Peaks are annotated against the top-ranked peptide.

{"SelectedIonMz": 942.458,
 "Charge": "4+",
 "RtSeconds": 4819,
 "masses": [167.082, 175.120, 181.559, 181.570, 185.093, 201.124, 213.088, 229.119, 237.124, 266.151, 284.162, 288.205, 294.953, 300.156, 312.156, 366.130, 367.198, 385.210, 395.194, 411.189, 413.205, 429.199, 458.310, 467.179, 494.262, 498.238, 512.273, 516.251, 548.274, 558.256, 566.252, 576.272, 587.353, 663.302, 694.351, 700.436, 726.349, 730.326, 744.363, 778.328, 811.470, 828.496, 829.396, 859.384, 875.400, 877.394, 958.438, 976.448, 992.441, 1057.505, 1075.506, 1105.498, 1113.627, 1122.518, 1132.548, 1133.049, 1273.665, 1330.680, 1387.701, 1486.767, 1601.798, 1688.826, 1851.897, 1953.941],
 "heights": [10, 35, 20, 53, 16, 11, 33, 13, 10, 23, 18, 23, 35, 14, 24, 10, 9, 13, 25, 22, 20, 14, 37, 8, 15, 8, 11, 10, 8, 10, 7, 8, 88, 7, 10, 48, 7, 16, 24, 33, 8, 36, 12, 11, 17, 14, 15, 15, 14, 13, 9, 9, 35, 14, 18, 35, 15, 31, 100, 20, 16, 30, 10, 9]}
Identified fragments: y1 +R (175.120); y2 +L (288.205); y3 +K[Acetyl] (458.310); y4 +E (587.353); y5 +I (700.436); y6 +Q (828.496); y8 +K[Acetyl]D (1113.627); y9 +C[Carbamidomethyl] (1273.665); y10 +G (1330.680); y11 +G (1387.701); y11²⁺ (694.351); y12 +V (1486.767); y13 +D (1601.798); y14 +S (1688.826); y15 +Y (1851.897); y19²⁺ (1132.548); b2 +ID (229.119); b4 +PS (413.205); b5 +V (512.273); b7 +TM (744.363); b8 +M (875.400); b9 +T (976.448); b10 +V (1075.506); y6-NH3 (811.470); b4-H2O (395.194); b5-H2O (494.262); b7-H2O (726.349); b10-H2O (1057.505); a2 (201.124); a4 (385.210); internal PS-H2O (167.082); internal PS (185.093); internal DP (213.088); internal PSV-H2O (266.151); internal PSV (284.162); internal EK[Acetyl] (300.156); internal PDV (312.156); internal YSD (366.130); internal EEK[Acetyl]-H2O (411.189); internal EEK[Acetyl] (429.199); internal TYSD (467.179); internal PSVTM (516.251); internal PDVTYS (663.302); y19²⁺ 13C (1133.049)
Best hit: IDPSVTMMTVEEK[Acetyl]PDVTYSDVGGC[Carbamidomethyl]K[Acetyl]DQIEK[Acetyl]LR (highly likely, 90%)
Chemical formula: C160H260N40O58S3 | Protein's organism: Saccharomyces cerevisiae | Observed mass: 3765.803 Da | Residues the ladder does not order: I1-D2, P3-S4, T6-M7, E11-K13, P14-T17, K25-D26

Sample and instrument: Origin (species): Saccharomyces cerevisiae. Recorded for this sample: material: cells; medium: medium lacking leucine and uracil. Proteins were proteolysed with trypsin. Acquired on Orbitrap Eclipse with HCD.